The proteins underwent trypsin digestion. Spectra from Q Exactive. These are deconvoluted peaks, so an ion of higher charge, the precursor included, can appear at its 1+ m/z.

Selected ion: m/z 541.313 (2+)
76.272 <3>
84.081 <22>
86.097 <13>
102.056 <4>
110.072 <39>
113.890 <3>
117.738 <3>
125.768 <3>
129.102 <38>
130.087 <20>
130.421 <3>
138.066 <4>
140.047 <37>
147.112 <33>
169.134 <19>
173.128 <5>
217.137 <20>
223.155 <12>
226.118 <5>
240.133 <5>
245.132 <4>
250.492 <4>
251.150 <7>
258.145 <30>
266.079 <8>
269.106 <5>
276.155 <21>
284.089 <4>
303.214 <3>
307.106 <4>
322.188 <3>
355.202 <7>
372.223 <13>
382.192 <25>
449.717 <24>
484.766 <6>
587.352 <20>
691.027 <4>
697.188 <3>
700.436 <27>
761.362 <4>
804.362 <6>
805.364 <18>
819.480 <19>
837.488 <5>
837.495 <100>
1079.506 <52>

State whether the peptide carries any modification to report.
None.

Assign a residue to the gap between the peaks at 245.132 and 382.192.
The distance between the peaks is 137.060, which fits the residue mass of histidine (H), 137.059.

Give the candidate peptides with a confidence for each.
LMHISKPQK, probability 0.99

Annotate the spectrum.
84.08 = Imm-K-NH3, 86.10 = Imm-L/I, 110.07 = Imm-H, 129.10 = y1-H2O, 130.09 = y1-NH3, 147.11 = y1, 217.14 = a2, 223.16 = int(HI-CO), 226.12 = int(PQ), 245.13 = b2, 251.15 = int(HI), 258.15 = y2-NH3, 269.11 = int(MH), 355.20 = y3-NH3, 372.22 = y3, 382.19 = b3, 587.35 = y5, 700.44 = y6, 819.48 = y7-H2O, 837.50 = y7

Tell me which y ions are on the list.
y1, y3, y5, y6 and y7.

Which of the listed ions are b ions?
b2 and b3.

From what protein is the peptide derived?
Large ribosomal subunit protein eL34 (NEMVEDRAFT_v1g237122, A7SCX9), residues 62 to 70.

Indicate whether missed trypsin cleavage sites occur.
None were missed.